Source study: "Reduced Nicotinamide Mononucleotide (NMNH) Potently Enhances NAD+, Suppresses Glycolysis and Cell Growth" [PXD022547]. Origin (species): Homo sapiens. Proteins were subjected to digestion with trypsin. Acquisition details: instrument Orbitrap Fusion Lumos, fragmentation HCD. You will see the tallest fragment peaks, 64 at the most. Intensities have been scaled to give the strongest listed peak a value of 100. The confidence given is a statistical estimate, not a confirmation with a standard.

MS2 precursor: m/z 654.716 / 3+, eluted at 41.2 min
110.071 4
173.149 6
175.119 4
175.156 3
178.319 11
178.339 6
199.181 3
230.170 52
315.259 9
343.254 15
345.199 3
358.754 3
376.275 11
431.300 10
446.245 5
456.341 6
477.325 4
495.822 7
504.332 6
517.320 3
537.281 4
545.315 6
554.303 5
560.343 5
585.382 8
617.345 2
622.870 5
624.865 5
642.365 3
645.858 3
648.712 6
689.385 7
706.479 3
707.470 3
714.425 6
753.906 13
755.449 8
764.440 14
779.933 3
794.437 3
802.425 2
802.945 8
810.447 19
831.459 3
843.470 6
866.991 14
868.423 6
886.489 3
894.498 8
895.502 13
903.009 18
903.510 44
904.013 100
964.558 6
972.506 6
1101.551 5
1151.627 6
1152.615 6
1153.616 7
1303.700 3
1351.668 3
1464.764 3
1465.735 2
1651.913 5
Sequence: (tmt)-LIEEEEEK(tmt)QK(tmt)
Reliability: 99%
Modified residues: a TMT 6/10/11-plex tag on the N-terminus, a TMT 6/10/11-plex tag on K8 and a TMT 6/10/11-plex tag on K10; Theoretical neutral mass: 1961.1290 Da; Backbone bonds with an ion: 9 of 9; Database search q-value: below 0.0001; Protein match: Nucleolar protein 10 (NOL10, Q9BSC4); Taxon: Homo sapiens; Measured neutral mass: 1961.126 Da; Order not shown by the fragments: none
Peak assignments:
376.275  y1
504.332  y2
431.300  y3²⁺
495.822  y4²⁺
560.343  y5²⁺
624.865  y6²⁺
689.385  y7²⁺
753.906  y8²⁺
810.447  y9²⁺
343.254  b1
456.341  b2
585.382  b3
714.425  b4
843.470  b5
972.506  b6
1101.551  b7
315.259  a1
648.712  precursor-H2O³⁺
230.170  tag ion
Likely interfering peptide: (tmt)-DTVPLPPGGAR/2 at m/z 654.88, with y1 175.119, b2 446.245, b3 545.315, y6 554.303, b4 642.365, b5 755.449, y8 764.440, y10 964.558